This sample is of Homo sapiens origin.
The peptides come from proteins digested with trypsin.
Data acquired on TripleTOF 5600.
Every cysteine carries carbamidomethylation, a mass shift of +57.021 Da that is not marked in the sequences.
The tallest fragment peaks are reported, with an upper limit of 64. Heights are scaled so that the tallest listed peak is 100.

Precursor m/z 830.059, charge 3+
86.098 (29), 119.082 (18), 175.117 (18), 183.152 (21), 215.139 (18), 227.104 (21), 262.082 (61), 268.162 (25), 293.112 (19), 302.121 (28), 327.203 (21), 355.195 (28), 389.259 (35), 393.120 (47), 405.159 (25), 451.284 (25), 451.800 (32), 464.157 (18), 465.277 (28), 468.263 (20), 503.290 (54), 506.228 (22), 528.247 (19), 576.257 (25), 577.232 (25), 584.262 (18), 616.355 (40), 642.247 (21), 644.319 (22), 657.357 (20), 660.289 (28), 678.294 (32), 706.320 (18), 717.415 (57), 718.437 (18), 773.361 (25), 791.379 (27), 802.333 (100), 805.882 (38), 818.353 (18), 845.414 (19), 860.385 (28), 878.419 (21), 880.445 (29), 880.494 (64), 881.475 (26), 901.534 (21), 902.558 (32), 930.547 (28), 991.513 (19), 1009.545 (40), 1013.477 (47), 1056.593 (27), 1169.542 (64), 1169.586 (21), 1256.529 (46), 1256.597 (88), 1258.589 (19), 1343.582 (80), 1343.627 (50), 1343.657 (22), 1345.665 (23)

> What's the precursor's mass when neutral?
With 1.00728 as the proton mass, (m/z − 1.00728) × 3 = 2487.155 Da.

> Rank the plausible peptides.
#1 TCMIATISPGISSCEYTLNTLR | firm, 99%

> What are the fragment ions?
86.098 (L/I immonium); 175.117 (y1); 262.082 (b2); 268.162 (int(PGI)); 355.195 (int(ISPG)); 393.120 (b3); 405.159 (int(CMI)); 503.290 (y4); 660.289 (b6-H2O); 678.294 (b6); 717.415 (y6); 773.361 (b7-H2O); 791.379 (b7); 805.882 (y14(2+)); 860.385 (b8-H2O); 878.419 (b8); 880.494 (y7); 991.513 (y8-H2O); 1009.545 (y8); 1169.542 (y9); 1256.597 (y10); 1343.627 (y11)

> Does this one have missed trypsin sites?
No.

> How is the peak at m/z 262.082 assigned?
m/z 262.082 is b2: the first 2 residues (TC), charge 1+.